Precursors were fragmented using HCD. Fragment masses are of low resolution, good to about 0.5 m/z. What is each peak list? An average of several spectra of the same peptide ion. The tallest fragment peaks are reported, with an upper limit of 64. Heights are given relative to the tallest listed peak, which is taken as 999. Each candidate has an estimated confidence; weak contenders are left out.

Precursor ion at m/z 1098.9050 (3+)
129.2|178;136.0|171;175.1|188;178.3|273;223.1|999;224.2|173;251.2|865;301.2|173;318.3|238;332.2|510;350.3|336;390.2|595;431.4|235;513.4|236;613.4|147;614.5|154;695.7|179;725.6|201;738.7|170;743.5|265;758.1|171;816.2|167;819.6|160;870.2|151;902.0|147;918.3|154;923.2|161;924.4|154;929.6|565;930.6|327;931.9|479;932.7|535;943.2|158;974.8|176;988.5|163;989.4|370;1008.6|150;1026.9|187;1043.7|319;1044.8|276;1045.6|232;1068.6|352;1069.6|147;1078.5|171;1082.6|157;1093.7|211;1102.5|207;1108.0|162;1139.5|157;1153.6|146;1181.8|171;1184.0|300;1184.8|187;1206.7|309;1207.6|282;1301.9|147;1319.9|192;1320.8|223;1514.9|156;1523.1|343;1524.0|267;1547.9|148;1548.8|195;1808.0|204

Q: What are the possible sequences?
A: HIVYTEPLEVHAGTTVDILYNPSNTVLNGK
Confidence in the match: firm

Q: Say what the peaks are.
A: y3 = 318.3; y4 = 431.4; y9 = 929.6; y10 = 1043.7; y11 = 1206.7; y12 = 1319.9; y19(2+) = 989.4; y21(3+) = 738.7; y23(3+) = 819.6; y28(2+) = 1523.1; b2 = 251.2; b3 = 350.3; b4 = 513.4; b5 = 614.5; b6 = 743.5; b9 = 1082.6; b10 = 1181.8; b12(2+) = 695.7; b17(2+) = 931.9; b18(2+) = 988.5; b21(2+) = 1184.0; y1-H2O = 129.2; y3-NH3 = 301.2; y6-H2O = 613.4; y12-H2O = 1301.9; b3-H2O = 332.2; a2 = 223.1; y14 or b14 = 1547.9; y9 iso1 = 930.6; y11 iso1 = 1207.6

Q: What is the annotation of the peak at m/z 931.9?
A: m/z 931.9 = b17(2+); the first 17 residues (HIVYTEPLEVHAGTTVD), charge 2+.

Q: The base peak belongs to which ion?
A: For m/z 223.1, the assignment is a2: the first 2 residues (HI), charge 1+, minus CO.

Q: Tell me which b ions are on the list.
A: b2, b3, b4, b5, b6, b9, b10, b12, b17, b18 and b21.